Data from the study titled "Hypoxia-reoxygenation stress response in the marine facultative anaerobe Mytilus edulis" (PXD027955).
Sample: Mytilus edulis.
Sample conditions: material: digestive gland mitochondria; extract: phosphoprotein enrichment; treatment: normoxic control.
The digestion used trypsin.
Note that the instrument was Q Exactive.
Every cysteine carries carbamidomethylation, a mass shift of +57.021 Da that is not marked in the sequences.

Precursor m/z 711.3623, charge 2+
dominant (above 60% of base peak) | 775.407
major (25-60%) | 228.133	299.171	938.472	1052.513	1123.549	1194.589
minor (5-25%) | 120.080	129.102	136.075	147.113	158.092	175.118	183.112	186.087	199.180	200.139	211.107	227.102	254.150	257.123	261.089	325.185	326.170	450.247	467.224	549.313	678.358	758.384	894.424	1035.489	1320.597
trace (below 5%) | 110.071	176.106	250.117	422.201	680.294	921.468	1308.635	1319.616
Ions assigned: 175.118: y1 +R; 450.247: y3 +FQ; 549.313: y4 +V; 678.358: y5 +E; 775.407: y6 +P; 938.472: y7 +Y; 1052.513: y8 +N; 1123.549: y9 +A; 1194.589: y10 +A; 1308.635: y11 +N; 228.133: b2 +IN; 299.171: b3 +A; 158.092: y1-NH3; 758.384: y6-NH3; 1035.489: y8-NH3; 211.107: b2-NH3; 467.224: b5-NH3; 200.139: a2; 186.087: internal-NA; 227.102: internal-PE; 257.123: internal-NAA; 326.170: internal-PEV; 120.080: immonium F; 136.075: immonium Y
Peptide matches:
#1 INAANYPEVFQR - very strong
PTMs: none
Formula: C64H96N18O19
Calculated monoisotopic mass: 1420.7099 Da
Cleavages seen: 10 of 11
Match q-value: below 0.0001
Protein: Phosphatidylinositol-3-phosphatase SAC1 (MEDL_58254, A0A8S3UIQ5)
Residues: 243-254
Taxon: Mytilus edulis
Order not fixed by the main ion series: F10-Q11